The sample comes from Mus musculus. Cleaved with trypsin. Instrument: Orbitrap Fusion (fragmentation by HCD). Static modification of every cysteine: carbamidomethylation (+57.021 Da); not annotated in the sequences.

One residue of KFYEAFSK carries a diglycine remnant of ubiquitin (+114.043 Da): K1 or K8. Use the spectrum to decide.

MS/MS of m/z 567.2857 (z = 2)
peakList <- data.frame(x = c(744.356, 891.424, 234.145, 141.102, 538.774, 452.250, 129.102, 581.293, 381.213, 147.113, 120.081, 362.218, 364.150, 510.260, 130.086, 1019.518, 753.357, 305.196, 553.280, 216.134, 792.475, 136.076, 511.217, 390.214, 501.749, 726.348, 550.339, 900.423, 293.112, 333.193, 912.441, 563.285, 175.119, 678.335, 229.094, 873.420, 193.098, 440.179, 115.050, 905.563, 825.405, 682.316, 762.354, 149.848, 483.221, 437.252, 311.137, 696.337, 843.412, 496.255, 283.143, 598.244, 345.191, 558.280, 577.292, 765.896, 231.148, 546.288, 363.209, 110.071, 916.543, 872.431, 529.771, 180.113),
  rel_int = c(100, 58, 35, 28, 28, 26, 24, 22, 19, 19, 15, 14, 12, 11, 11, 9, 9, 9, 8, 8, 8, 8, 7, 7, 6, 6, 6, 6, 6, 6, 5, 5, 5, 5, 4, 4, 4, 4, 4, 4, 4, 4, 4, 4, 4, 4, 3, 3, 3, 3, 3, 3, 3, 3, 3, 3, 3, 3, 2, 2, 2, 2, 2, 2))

Ion evidence (y2 at 234.145, y6 at 744.356 and y7 at 891.424) fits K1, not K8. K1 carries the modification: K[GG]FYEAFSK.

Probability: 0.99
Peak assignments:
147.113	y1
234.145	y2
381.213	y3
452.250	y4
581.293	y5
744.356	y6
891.424	y7
390.214	b2
553.280	b3
682.316	b4
753.357	b5
900.423	b6
129.102	y1-H2O
130.086	y1-NH3
216.134	y2-H2O
563.285	y5-H2O
726.348	y6-H2O
873.420	y7-H2O
362.218	a2
872.431	a6
558.280	precursor-H2O++
283.143	int FY-CO
293.112	int YE
311.137	int FY
364.150	int YEA
440.179	int FYE
511.217	int FYEA
120.081	immonium F
136.076	immonium Y